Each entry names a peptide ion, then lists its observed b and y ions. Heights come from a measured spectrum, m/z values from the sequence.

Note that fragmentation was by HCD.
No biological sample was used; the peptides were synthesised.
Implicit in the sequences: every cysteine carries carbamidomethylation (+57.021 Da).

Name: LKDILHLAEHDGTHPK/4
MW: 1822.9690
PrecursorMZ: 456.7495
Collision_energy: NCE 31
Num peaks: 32
147.113 191 y(1)
242.186 99 b(2)
244.166 999 y(2)
327.664 45 y(6)^2
357.213 109 b(3)
360.724 111 b(6)^2
381.224 36 y(3)
390.893 35 b(10)^3
396.193 184 y(7)^2
414.539 180 y(11)^3
429.235 115 b(11)^3
452.234 291 y(12)^3
460.715 44 y(8)^2
470.297 102 b(4)
489.928 98 y(13)^3
496.233 197 y(9)^2
517.306 115 b(9)^2
527.611 77 b(14)^3
528.271 718 y(14)^3
539.294 275 y(5)
552.775 372 y(10)^2
570.969 646 y(15)^3
621.305 356 y(11)^2
654.321 291 y(6)
671.859 62 b(12)^2
677.847 228 y(12)^2
720.440 56 b(6)
722.383 118 b(13)^2
734.389 170 y(13)^2
791.379 60 y(7)
791.902 198 y(14)^2
991.459 123 y(9)

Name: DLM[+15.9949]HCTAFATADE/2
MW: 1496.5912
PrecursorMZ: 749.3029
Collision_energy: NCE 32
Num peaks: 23
148.060 483 y(1)
229.118 30 b(2)
263.087 999 y(2)
334.124 191 y(3)
376.154 38 b(3)
387.649 25 b(6)^2
423.168 119 b(7)^2
435.172 152 y(4)
496.702 208 b(8)^2
506.209 92 y(5)
513.213 145 b(4)
532.220 101 b(9)^2
582.744 73 b(10)^2
618.263 12 b(11)^2
653.278 26 y(6)
673.243 205 b(5)
774.291 233 b(6)
845.328 924 b(7)
992.396 623 b(8)
1063.434 444 b(9)
1164.481 51 b(10)
1235.518 39 b(11)
1350.545 24 b(12)

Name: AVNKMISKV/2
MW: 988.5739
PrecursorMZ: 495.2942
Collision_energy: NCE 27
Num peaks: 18
118.086 102 y(1)
171.113 622 b(2)
246.181 250 y(2)
285.156 170 b(3)
333.213 347 y(3)
353.220 16 y(6)^2
410.241 746 y(7)^2
413.251 134 b(4)
436.755 225 b(8)^2
459.776 275 y(8)^2
544.291 223 b(5)
577.338 383 y(5)
657.375 476 b(6)
705.433 225 y(6)
744.407 379 b(7)
819.476 999 y(7)
872.502 86 b(8)
918.544 17 y(8)

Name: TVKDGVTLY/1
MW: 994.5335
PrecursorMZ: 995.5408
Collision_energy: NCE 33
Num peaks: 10
182.081 24 y(1)
201.123 173 b(2)
295.165 62 y(2)
329.218 80 b(3)
396.213 61 y(3)
444.245 582 b(4)
501.267 999 b(5)
600.335 697 b(6)
701.383 293 b(7)
795.425 622 y(7)

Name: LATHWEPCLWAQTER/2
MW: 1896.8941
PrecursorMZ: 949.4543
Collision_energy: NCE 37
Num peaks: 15
175.119 133 y(1)
185.128 65 b(2)
286.176 15 b(3)
423.235 136 b(4)
533.268 27 y(4)
604.305 68 y(5)
609.314 91 b(5)
738.340 88 y(11)^2
738.357 88 b(6)
790.384 64 y(6)
903.468 66 y(7)
1063.499 32 y(8)
1160.552 999 y(9)
1289.594 356 y(10)
1475.674 395 y(11)

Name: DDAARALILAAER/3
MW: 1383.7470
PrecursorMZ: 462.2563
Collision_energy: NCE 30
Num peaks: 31
175.119 180 y(1)
188.103 4 y(3)^2
223.622 28 y(4)^2
231.061 146 b(2)
265.122 17 b(5)^2
280.164 76 y(5)^2
300.640 63 b(6)^2
302.098 21 b(3)
304.162 68 y(2)
336.706 6 y(6)^2
357.182 56 b(7)^2
373.135 4 b(4)
375.199 426 y(3)
413.725 23 b(8)^2
446.236 999 y(4)
470.267 5 b(9)^2
506.817 27 y(9)^2
529.237 45 b(5)
541.304 5 b(11)^2
542.335 160 y(10)^2
559.320 721 y(5)
577.854 519 y(11)^2
600.274 184 b(6)
635.367 50 y(12)^2
672.404 125 y(6)
713.358 479 b(7)
785.488 6 y(7)
826.442 377 b(8)
856.525 8 y(8)
939.526 42 b(9)
1010.563 4 b(10)

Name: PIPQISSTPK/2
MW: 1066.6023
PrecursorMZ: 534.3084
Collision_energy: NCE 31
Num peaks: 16
147.113 16 y(1)
211.144 249 b(2)
244.166 53 y(2)
308.197 3 b(3)
345.213 10 y(3)
380.714 5 y(7)^2
429.240 999 y(8)^2
432.245 10 y(4)
436.255 4 b(4)
485.782 26 y(9)^2
519.277 47 y(5)
549.340 2 b(5)
632.361 90 y(6)
760.420 36 y(7)
857.473 561 y(8)
970.557 7 y(9)

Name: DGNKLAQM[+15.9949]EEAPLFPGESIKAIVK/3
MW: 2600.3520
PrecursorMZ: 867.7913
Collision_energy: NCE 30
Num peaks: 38
147.113 89 y(1)
173.056 10 b(2)
246.181 73 y(2)
287.099 24 b(3)
359.265 11 y(3)
415.194 48 b(4)
430.302 55 y(4)
437.708 43 b(8)^2
472.792 36 y(9)^2
502.229 88 b(9)^2
521.319 843 y(10)^2
528.278 93 b(5)
558.397 56 y(5)
566.751 188 b(10)^2
594.853 296 y(11)^2
599.315 125 b(6)
602.269 199 b(11)^2
650.796 156 b(12)^2
671.481 26 y(6)
699.921 279 y(13)^2
707.338 48 b(13)^2
727.373 82 b(7)
735.440 47 y(14)^2
758.513 74 y(7)
780.872 27 b(14)^2
874.409 50 b(8)
887.556 39 y(8)
944.578 140 y(9)
1003.451 42 b(9)
1037.548 29 y(19)^2
1041.630 999 y(10)
1132.494 66 b(10)
1178.596 17 b(22)^2
1188.699 133 y(11)
1203.531 288 b(11)
1301.783 29 y(12)
1398.836 76 y(13)
1413.668 34 b(13)